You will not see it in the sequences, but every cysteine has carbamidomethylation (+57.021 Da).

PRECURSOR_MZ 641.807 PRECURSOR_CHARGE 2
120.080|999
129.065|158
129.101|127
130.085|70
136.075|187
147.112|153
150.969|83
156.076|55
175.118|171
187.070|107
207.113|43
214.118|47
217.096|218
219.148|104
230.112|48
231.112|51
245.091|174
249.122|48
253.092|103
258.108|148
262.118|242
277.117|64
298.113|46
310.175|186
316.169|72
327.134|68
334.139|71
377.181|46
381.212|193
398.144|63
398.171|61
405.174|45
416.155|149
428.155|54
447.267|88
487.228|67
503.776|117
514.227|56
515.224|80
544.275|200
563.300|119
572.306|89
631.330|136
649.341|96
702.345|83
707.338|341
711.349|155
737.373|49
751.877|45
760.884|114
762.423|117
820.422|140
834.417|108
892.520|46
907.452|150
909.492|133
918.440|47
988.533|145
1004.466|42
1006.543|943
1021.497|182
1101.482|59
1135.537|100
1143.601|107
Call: FNNSIYYAYK
Match confidence: 0.99
Could also be: n/a
Modifications: none; Monoisotopic mass: 1281.6030 Da; Backbone bonds with an ion: 9 of 9; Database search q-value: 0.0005; From protein: Periplasmic ligand-binding sensor protein (Fjoh_2430, A5FH70); Protein positions: 485-494; Species: Flavobacterium johnsoniae; Order taken from the database: none
Identified fragments:
147.112 → y1
310.175 → y2
381.212 → y3
544.275 → y4
707.338 → y5
820.422 → y6
907.452 → y7
1021.497 → y8
1135.537 → y9
262.118 → b2
129.101 → y1-H2O
130.085 → y1-NH3
1004.466 → y8-NH3
245.091 → b2-NH3
398.171 → internal YYA
120.080 → imm F
136.075 → imm Y

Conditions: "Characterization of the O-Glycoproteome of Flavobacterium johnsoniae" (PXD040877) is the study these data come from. The analysed material came from Flavobacterium johnsoniae UW101. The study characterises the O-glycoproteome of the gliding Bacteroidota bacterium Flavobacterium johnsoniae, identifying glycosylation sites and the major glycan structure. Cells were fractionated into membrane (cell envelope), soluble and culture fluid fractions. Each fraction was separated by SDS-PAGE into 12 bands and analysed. Sample conditions: strain: UW101; extract: SDS-PAGE gel bands, trypsin digest. The digesting enzyme was trypsin. Data were collected on Orbitrap Fusion Lumos.